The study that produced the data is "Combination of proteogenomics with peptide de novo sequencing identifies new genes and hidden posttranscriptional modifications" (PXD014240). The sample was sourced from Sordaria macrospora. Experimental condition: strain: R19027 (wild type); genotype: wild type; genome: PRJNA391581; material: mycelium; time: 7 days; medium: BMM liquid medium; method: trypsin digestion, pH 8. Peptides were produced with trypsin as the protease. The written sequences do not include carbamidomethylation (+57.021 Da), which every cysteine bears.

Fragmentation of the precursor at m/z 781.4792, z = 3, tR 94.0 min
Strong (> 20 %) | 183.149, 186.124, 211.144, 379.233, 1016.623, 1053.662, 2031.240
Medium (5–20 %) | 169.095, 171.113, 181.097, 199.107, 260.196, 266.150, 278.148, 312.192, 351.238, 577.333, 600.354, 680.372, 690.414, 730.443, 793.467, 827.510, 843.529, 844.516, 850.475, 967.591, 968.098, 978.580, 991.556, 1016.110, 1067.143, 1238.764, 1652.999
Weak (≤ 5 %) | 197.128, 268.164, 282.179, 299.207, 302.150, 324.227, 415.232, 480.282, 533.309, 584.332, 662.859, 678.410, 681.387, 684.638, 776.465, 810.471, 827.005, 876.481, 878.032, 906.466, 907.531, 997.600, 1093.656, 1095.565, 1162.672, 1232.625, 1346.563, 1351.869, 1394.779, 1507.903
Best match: LPTPPALPGFLGKPILNAATLIK
Match confidence: 99%
Close rivals: n/a
Modified residues: none
Formula: C113H188N26O27
Error: +0.9 ppm
Backbone bonds with an ion: 11 of 22
Order taken from the database: L1-P2, P5-A6, P8-F10, G12-K13, P14-I15, N17-L21, I22-K23
Annotated peaks:
* 169.095 = int. PA
* 171.113 = int. LG
* 181.097 = int. PT-H2O
* 183.149 = a2
* 186.124 = int. GK
* 199.107 = int. PT
* 211.144 = b2
* 260.196 = y2
* 266.150 = int. PPA
* 268.164 = int. LPG
* 282.179 = int. PAL
* 299.207 = int. LGK
* 302.150 = int. PGF
* 312.192 = b3
* 324.227 = int. PIL
* 379.233 = int. PPAL
* 415.232 = int. LPGF
* 533.309 = int. PPALPG
* 577.333 = b6
* 690.414 = b7
* 730.443 = y7
* 827.005 = y16²⁺
* 843.529 = y8
* 967.591 = y19²⁺
* 991.556 = b10
* 1016.110 = y20²⁺
* 1053.662 = y10
* 1238.764 = y12
* 1351.869 = y13
* 1652.999 = y16
* 2031.240 = y20